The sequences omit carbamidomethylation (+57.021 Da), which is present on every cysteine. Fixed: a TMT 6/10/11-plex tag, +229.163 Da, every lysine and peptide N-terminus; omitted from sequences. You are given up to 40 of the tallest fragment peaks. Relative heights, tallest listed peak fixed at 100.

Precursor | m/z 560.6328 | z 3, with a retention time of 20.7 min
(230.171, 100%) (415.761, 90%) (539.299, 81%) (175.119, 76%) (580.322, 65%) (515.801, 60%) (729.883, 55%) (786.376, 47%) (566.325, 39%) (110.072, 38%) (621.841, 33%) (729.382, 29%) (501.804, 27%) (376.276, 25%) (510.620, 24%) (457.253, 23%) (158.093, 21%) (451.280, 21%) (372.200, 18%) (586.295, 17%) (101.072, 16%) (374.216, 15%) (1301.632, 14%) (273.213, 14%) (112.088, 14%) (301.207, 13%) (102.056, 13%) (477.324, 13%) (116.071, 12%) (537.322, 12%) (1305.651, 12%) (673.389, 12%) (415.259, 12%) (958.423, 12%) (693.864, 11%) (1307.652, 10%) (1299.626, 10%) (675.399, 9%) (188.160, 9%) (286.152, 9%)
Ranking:
1) AKGDAEEM(+15.99)AQR - very strong, 99%
Elemental formula: C63[13C]8H120N18[15N]2O24S
Monoisotopic mass: 1678.8714 Da
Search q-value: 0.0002
Protein: Band 4.1-like protein 2 (Epb41l2, O70318)
Protein positions: 124-134
Residues the ladder does not order: K2-D4, A9-Q10
Interpreted peaks:
175.119	y1
374.216	y3
301.207	b1
415.761	b4(2+)
451.280	b5(2+)
515.801	b6(2+)
580.322	b7(2+)
158.093	y1-17
286.152	y2-17
457.253	y4-64
586.295	y5-64
786.376	y7-64
958.423	y9-64
273.213	a1
539.299	p-64(3+)
101.072	Q immonium
102.056	E immonium
112.088	R-17 immonium
230.171	tag ion

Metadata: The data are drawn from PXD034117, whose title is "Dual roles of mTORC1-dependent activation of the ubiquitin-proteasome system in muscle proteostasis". The sample was taken from Mus musculus. Sample conditions: material: skeletal muscle. Cleavage enzyme: trypsin. These spectra were measured on Q Exactive HF.